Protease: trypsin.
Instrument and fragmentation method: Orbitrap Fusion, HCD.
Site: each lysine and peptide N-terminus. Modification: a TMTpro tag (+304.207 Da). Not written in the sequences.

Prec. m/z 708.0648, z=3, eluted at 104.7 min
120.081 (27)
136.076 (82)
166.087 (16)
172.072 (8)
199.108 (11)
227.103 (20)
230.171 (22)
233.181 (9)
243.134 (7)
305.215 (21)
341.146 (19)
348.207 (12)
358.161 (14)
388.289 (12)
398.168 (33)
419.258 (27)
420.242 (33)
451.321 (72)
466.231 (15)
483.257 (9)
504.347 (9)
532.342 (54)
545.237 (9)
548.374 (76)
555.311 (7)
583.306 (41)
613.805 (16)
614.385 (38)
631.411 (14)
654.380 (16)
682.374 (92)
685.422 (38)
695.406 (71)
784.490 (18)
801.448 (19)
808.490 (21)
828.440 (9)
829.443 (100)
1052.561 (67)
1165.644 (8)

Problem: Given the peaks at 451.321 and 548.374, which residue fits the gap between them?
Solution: Delta = 97.053; match: proline (P) (residue mass 97.053).

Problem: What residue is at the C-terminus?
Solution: K, lysine.

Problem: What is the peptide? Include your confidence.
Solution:
1) NIYLEDIYVM(+15.99)PK	secure

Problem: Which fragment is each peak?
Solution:
m/z 451.321: y_1
m/z 548.374: y_2
m/z 348.207: y_3^2
m/z 419.258: b_1
m/z 532.342: b_2
m/z 695.406: b_3
m/z 808.490: b_4
m/z 1052.561: b_6
m/z 1165.644: b_7
m/z 631.411: y_3-CH4SO
m/z 504.347: a_2
m/z 243.134: LE internal
m/z 358.161: LED internal
m/z 136.076: imm(Y)
m/z 305.215: intact tag

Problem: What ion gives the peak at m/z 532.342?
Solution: The ion at m/z 532.342 is b_2, corresponding to the first 2 residues (NI), charge 1+.

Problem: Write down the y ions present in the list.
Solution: y1, y2 and y3.